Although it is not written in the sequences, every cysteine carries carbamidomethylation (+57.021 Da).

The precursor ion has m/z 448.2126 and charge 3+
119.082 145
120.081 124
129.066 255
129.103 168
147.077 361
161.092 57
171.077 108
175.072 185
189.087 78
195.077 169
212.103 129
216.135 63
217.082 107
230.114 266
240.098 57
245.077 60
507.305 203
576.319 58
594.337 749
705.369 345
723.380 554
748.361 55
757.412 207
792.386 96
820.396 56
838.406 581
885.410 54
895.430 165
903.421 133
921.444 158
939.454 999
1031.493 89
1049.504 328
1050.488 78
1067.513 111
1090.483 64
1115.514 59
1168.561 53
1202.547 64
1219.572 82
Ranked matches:
1) SSTQTDESKRGF | 0.99
Mods: none
Calculated mass: 1341.6161 Da
Cleavages seen: 7 of 11
Measured neutral mass: 1341.616 Da
Assigned peaks:
* 507.305 = y4
* 594.337 = y5
* 723.380 = y6
* 838.406 = y7
* 939.454 = y8
* 1067.513 = y9
* 1168.561 = y10
* 175.072 = b2
* 705.369 = y6-H2O
* 820.396 = y7-H2O
* 921.444 = y8-H2O
* 1049.504 = y9-H2O
* 1050.488 = y9-NH3
* 147.077 = a2
* 161.092 = internal-ST-CO
* 171.077 = internal-ST-H2O
* 189.087 = internal-ST
* 212.103 = internal-TQ-H2O
* 216.135 = internal-SK
* 217.082 = internal-TD
* 230.114 = internal-TQ
* 245.077 = internal-DE
* 120.081 = imm. F

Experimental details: The sample was obtained from Caenorhabditis elegans. Sample details: strain: syp-4::ha(ie29); gfp::cosa-1(meIs8); genotype: HA-tagged SYP-4, GFP-tagged COSA-1; material: meiotic nuclei from germline; time: young adult (48 hours after L1); medium: peptone-enriched nematode growth medium with E. coli OP50; treatment: bait: anti-HA antibody (SYP-4::HA); extract: anti-HA immunoprecipitation, in-gel digestion. Proteolysis was carried out with chymotrypsin.